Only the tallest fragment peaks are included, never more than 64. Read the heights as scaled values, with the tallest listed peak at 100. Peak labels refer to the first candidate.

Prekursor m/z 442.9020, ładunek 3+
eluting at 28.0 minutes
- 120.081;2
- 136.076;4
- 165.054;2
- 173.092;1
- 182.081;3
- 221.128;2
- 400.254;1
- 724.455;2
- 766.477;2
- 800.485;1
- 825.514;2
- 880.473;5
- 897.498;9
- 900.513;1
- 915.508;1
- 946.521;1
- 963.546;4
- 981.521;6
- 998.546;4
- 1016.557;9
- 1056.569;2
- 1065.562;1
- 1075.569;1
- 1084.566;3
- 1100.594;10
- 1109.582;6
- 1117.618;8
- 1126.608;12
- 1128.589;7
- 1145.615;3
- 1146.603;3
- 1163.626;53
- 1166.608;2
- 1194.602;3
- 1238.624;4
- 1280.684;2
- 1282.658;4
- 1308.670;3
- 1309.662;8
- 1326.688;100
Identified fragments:
182.081	y1
1126.608	y8
897.498	b7
998.546	b8
1145.615	b9
1109.582	y8-NH3
1238.624	y9-NH3
880.473	b7-NH3
981.521	b8-NH3
1128.589	b9-NH3
173.092	a2
1117.618	a9
1326.688	prec
120.081	imm(F)
136.076	imm(Y)
Putative peptide: AELRRRDTFY 90%
PTMs: none | Calculated monoisotopic mass: 1325.6840 Da | Precursor mass error: +0.1 ppm | Share of listed intensity explained: 59% | Bonds covered: 4 of 9 | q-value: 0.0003 | From protein: MICOS complex subunit MIC25 (CHCHD6, Q9BRQ6) | Location: 146-155 | Organism: Homo sapiens | Observed mass: 1325.684 Da

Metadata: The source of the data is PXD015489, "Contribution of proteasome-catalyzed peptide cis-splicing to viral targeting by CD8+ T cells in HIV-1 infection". Derived from Homo sapiens. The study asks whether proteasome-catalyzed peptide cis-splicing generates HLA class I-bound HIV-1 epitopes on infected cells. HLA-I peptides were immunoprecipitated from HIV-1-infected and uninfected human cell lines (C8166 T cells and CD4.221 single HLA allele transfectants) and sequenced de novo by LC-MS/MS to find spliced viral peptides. The sample: strain: C8166; material: T cell line cells; treatment: uninfected; extract: HLA class I-bound peptides (W6/32 immunoprecipitation). The spectra come from peptides that were not subjected to protease digestion. Which instrument? Orbitrap Fusion Lumos.